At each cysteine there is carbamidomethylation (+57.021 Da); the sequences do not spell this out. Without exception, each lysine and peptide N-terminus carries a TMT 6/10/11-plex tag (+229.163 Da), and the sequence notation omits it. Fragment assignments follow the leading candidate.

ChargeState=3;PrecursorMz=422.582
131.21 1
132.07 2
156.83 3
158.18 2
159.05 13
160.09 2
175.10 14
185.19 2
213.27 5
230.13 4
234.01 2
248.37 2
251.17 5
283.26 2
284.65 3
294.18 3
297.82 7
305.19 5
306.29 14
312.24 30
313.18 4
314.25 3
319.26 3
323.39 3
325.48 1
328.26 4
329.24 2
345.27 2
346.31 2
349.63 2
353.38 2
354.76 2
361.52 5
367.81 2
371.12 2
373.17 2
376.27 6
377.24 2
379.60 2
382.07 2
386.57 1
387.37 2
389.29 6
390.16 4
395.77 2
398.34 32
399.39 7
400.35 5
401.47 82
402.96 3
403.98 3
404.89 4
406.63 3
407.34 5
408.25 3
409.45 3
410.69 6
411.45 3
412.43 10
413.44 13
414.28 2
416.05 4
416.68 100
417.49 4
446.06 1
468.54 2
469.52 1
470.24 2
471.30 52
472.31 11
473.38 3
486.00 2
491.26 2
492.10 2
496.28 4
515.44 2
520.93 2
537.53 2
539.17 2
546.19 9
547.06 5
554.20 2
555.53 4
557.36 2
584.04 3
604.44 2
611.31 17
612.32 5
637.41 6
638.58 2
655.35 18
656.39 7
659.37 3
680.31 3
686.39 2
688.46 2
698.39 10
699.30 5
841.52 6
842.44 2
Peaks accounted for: immonium W (159.05) | y1 (175.10) | y2-H2O (294.18) | y4 2+ (306.29) | y2 (312.24) | y6 2+ (398.34) | b6-H2O 2+ (412.43) | p-H2O 3+ (416.68) | b3 (471.30) | b3 M+1 (472.31) | b8 2+ (546.19) | y4 (611.31) | y4 M+1 (612.32) | b5 (655.35) | b5 M+1 (656.39) | y5 (698.39) | y5 M+1 (699.30) | b6 (841.52) | b6 M+1 (842.44)
First choice: VAAPSWLHR
Certainty: 99%
Elemental formula: C56[13C]4H93N16[15N]O13
Calculated monoisotopic mass: 1264.7243 Da
Share of listed intensity explained: 52%
Backbone bonds with an ion: 6 of 8
Neutral mass: 1264.724 Da
Residues the ladder does not order: V1-A3

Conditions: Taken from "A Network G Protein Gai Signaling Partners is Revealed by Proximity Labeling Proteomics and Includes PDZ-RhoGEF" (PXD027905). Taxon: Homo sapiens. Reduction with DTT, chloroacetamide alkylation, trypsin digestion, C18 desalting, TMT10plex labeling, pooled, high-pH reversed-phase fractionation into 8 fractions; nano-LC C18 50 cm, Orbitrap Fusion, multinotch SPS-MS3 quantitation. Protein cleavage by trypsin. The measurements used Orbitrap Fusion as the mass spectrometer and CID for fragmentation. Fragment masses are of low resolution, good to about 0.5 m/z.